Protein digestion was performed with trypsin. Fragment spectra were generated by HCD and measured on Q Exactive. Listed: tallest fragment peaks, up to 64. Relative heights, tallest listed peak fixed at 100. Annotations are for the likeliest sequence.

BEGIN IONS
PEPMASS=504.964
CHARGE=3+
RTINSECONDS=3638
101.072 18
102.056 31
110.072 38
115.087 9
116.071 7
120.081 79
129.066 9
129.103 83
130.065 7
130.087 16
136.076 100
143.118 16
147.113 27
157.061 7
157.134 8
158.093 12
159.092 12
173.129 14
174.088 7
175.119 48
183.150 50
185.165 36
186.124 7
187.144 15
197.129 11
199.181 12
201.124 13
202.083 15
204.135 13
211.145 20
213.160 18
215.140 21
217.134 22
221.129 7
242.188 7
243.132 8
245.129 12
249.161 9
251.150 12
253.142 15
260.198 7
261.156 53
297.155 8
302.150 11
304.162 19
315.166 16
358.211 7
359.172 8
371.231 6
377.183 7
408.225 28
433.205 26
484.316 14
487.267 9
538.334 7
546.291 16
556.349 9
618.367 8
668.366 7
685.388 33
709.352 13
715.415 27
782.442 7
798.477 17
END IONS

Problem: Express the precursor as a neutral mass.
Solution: The calculation (m/z − 1.00728) × 3 returns 1511.870 Da.

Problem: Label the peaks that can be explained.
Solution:
147.113,y1 +K
204.135,y2 +G
261.156,y3 +G
408.225,y4 +F
253.142,y5(2+) +P
618.367,y6 +L
715.415,y7 +P
358.211,y7(2+)
202.083,b2 +NS
315.166,b3 +L
556.349,b5 +KI
685.388,b6 +E
798.477,b7 +I
129.103,y1-H2O
130.087,y1-NH3
186.124,y2-H2O
297.155,b3-H2O
538.334,b5-H2O
668.366,b6-NH3
174.088,a2
302.150,int PFG
359.172,int PFGG
371.231,int KIE
484.316,int LKIE
102.056,imm E
120.081,imm F

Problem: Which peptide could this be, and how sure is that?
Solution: NSLKIEIPLPFGGK
Posterior probability: 99%

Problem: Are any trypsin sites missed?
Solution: Cleavage was missed after K4, for a total of 1.

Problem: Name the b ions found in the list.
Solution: b2, b3, b5, b6 and b7.

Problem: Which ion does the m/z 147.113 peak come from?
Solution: Peak m/z 147.113 -> y1: the last residue (K), charge 1+.